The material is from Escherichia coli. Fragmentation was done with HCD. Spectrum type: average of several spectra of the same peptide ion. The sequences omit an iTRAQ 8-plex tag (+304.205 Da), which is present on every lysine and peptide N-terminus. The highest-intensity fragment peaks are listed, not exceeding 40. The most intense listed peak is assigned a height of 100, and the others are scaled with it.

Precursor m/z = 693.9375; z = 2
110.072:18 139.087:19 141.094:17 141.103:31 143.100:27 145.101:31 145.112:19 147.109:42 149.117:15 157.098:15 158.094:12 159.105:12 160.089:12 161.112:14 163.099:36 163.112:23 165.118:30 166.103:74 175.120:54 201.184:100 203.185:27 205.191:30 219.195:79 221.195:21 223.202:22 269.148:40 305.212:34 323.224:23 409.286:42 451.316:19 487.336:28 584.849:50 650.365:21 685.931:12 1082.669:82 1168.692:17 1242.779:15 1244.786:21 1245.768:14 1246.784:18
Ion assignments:
175.120: y1 +R
650.365: y6
158.094: y1-NH3
305.212: tag ion
Peptide matches:
1. KAGFVTR | 0.90
Modifications: only the fixed ones
Formula: C49[13C]14H107N17[15N]2O15
Monoisotopic mass: 1385.8604 Da
Source protein: Small ribosomal subunit protein uS9 (rpsI, P0A7X3)
Location: 100-106
Species: Escherichia coli